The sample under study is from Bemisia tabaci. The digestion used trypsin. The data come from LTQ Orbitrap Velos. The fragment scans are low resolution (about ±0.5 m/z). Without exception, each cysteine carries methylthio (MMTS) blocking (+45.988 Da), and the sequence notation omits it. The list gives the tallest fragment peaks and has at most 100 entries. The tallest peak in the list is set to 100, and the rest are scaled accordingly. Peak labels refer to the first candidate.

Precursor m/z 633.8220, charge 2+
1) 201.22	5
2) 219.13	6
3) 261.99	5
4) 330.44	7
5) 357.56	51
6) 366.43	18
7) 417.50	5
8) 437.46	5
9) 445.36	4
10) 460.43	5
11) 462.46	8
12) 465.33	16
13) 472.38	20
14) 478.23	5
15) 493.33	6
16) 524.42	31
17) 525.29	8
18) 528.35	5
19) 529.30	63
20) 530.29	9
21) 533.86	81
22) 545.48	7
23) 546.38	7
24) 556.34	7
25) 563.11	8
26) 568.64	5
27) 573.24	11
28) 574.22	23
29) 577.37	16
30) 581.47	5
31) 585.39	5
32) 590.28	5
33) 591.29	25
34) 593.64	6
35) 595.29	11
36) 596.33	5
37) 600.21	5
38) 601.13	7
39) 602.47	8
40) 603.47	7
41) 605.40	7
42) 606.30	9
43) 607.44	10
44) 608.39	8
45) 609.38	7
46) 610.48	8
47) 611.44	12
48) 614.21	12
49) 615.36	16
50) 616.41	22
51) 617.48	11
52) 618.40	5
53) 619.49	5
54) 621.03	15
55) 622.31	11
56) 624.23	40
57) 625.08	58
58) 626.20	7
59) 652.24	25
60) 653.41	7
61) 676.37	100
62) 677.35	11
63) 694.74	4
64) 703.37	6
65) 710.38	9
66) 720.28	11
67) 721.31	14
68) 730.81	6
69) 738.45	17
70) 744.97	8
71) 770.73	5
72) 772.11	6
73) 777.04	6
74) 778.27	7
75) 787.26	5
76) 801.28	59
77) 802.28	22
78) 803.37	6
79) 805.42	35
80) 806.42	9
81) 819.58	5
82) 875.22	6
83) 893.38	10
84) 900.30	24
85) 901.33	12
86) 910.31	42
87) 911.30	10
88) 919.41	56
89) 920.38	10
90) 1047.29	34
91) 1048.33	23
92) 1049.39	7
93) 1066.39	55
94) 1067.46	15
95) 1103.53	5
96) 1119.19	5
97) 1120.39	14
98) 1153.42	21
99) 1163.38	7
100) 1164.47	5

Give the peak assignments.
472.38 [y4] | 529.30 [y5] | 676.37 [y6] | 805.42 [y7] | 919.41 [y8] | 1066.39 [y9] | 533.86 [y9²⁺] | 1153.42 [y10] | 577.37 [y10²⁺] | 201.22 [b2] | 591.29 [b5] | 738.45 [b6] | 910.31 [b8] | 1120.39 [b10] | 573.24 [b5-H2O] | 574.22 [b5-NH3] | 720.28 [b6-H2O] | 721.31 [b6-NH3] | 778.27 [b7-NH3] | 893.38 [b8-NH3] | 1103.53 [b10-NH3] | 625.08 [parent-H2O²⁺] | 530.29 [y5+i] | 677.35 [y6+i] | 806.42 [y7+i] | 911.30 [b8+i] | 920.38 [y8+i] | 1067.46 [y9+i]

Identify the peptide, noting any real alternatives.
LSFNEFGDPLK
Assignment confidence: 99%

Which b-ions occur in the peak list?
b2, b5, b6, b8 and b10.

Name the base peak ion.
What appears at m/z 676.37 is y6, namely the last 6 residues (FGDPLK), charge 1+.

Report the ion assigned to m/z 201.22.
Assignment for m/z 201.22: b2, i.e. the first 2 residues (LS), charge 1+.